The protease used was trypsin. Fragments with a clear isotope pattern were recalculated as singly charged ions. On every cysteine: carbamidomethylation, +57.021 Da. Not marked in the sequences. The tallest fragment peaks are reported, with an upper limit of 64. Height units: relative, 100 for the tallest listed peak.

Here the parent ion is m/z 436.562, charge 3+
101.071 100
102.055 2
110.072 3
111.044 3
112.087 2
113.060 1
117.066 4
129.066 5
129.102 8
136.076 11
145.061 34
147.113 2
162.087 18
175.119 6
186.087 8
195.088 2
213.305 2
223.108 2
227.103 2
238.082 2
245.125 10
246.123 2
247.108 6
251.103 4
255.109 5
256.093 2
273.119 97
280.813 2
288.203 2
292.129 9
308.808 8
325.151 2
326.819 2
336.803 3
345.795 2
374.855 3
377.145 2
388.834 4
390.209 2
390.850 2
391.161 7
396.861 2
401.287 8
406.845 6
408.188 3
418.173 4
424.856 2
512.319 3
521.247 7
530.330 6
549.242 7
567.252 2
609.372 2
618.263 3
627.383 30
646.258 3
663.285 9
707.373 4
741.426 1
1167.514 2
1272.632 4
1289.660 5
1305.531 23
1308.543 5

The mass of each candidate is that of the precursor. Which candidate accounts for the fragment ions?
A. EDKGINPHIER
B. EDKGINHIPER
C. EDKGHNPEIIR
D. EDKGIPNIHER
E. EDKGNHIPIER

EDKGHNPEIIR, labeled C. Matched b and y ions per candidate: 1 for A, 1 for B, 7 for C, 1 for D and 2 for E.

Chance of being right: 0.99
Assignments: y1 = 175.119, y2 = 288.203, y3 = 401.287, y4 = 530.330, y5 = 627.383, y6 = 741.426, b5 = 567.252, y4-H2O = 512.319, y5-H2O = 609.372, b5-H2O = 549.242, b6-H2O = 663.285, a1 = 102.055, imm. H = 110.072, imm. R-NH3 = 112.087